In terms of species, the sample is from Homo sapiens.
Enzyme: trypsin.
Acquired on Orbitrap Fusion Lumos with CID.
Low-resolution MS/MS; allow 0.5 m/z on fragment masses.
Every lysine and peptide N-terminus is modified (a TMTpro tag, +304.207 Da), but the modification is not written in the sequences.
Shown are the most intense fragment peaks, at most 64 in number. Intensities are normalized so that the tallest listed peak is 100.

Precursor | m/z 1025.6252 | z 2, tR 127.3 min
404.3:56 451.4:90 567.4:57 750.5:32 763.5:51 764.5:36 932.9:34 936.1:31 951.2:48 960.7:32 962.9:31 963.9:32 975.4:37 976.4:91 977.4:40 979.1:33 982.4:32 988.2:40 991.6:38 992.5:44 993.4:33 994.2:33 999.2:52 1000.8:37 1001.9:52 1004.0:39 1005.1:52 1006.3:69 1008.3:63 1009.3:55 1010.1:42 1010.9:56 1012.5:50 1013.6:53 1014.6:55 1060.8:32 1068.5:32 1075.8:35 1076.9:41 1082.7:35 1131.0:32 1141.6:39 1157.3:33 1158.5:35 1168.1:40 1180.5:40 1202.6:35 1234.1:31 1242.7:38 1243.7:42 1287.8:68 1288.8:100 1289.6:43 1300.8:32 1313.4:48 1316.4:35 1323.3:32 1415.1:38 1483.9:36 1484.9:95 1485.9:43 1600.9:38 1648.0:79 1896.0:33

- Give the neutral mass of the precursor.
  Neutral mass: 2049.236 Da; formula: (m/z − 1.00728) × 2.

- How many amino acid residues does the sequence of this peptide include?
  Residues: 13.

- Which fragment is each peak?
  b1 = 404.3, y1 = 451.4, b2 = 567.4, y4 = 750.5, b4 = 763.5, y7 = 1075.8, y9 = 1287.8, b9 = 1300.8, y11 = 1483.9, b11 = 1484.9, b11 iso1 = 1485.9

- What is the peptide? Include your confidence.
  VYPVPDLLVIADK
Posterior probability: 99%
Other contenders: none found

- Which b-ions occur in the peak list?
  b1, b2, b4, b9 and b11.

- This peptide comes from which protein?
  DNA polymerase epsilon subunit 2 (POLE2, P56282), residues 471 to 483.

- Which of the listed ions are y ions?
  y1, y4, y7, y9 and y11.